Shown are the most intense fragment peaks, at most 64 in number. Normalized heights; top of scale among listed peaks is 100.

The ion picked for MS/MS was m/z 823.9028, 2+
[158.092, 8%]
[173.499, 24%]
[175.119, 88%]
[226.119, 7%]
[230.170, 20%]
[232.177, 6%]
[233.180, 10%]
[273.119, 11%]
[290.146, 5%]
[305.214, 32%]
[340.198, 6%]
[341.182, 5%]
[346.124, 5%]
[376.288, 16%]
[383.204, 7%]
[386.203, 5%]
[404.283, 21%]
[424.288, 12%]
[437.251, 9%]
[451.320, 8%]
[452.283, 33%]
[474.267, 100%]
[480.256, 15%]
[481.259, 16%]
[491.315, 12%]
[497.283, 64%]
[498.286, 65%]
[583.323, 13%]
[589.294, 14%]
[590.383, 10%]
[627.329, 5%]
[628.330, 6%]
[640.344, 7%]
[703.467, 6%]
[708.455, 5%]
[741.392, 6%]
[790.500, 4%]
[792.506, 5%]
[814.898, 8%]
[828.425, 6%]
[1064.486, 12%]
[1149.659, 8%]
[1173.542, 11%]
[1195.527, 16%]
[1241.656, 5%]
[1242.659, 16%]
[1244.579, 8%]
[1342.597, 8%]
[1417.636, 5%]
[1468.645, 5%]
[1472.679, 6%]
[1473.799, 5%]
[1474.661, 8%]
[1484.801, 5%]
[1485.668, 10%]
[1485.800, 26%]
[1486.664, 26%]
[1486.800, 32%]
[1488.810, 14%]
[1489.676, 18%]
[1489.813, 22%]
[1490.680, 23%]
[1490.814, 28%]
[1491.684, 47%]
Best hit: (tmtpro)-FMGTSTEDALDR
Est. probability: 0.99
Chemical formula: C63[13C]7H112N16[15N]2O25S; Theoretical neutral mass: 1645.7942 Da; Precursor error: -1.9 ppm; Backbone bonds with an ion: 10 of 11; Taxon: Rattus norvegicus; Observed mass: 1645.791 Da; Residues whose order the peaks leave open: T6-E7
Peaks accounted for: 175.119 -> y1, 290.146 -> y2, 474.267 -> y4, 589.294 -> y5, 1064.486 -> y10, 1195.527 -> y11, 452.283 -> b1, 583.323 -> b2, 640.344 -> b3, 741.392 -> b4, 828.425 -> b5, 1173.542 -> b8, 1244.579 -> b9, 1472.679 -> b11, 158.092 -> y1-NH3, 273.119 -> y2-NH3, 386.203 -> y3-NH3, 424.288 -> a1, 814.898 -> precursor-H2O++, 346.124 -> int. TED, 305.214 -> intact tag
Another precursor seems to contribute: (tmtpro)-VSVISVEEPPQR, 2+, precursor 822.47. Ions: 491.315 -> b2, 497.283 -> y4, 590.383 -> b3, 703.467 -> b4, 790.500 -> b5

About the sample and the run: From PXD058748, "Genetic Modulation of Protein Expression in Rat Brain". The material is from Rattus norvegicus. Conditions of this sample: material: whole brain. Protease used: trypsin. Fragmentation: HCD; instrument: Orbitrap Fusion.